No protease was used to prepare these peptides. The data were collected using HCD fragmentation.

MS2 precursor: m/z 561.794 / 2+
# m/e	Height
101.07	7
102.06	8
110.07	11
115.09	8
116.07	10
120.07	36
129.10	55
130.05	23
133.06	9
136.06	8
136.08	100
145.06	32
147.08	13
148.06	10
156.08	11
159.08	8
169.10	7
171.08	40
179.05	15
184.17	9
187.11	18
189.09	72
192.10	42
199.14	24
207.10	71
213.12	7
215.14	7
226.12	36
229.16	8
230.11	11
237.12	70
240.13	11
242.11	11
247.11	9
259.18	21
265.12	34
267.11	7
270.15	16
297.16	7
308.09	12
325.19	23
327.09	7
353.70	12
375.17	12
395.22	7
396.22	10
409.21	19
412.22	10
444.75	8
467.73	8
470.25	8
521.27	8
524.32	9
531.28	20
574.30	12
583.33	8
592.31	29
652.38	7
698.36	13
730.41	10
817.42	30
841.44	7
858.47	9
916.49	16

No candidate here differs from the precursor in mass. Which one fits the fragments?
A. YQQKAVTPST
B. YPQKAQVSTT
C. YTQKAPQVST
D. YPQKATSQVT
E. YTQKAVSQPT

Best fit: C
Matched b and y fragment ions: 3 for A, 1 for B, 11 for C, 1 for D and 7 for E.

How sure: 0.99
Fragment assignments: immonium Y = 136.08, y2-H2O = 189.09, y2 = 207.10, a2 = 237.12, int PQ = 226.12, y1 = 120.07, b2 = 265.12, b7 = 817.42, b5 = 592.31, int PQV = 325.19, y5 = 531.28, b7(2+) = 409.21, int VS = 187.11, b8 = 916.49, b5-H2O = 574.30, b3-H2O = 375.17, int TQ = 230.11, int PQVS = 412.22, y7 = 730.41, int APQV = 396.22, b2-H2O = 247.11, y8 = 858.47, y1-H2O = 102.06, b4 = 521.27, int APQ = 297.16, y8-NH3 = 841.44, immonium Q = 101.07, int AP = 169.10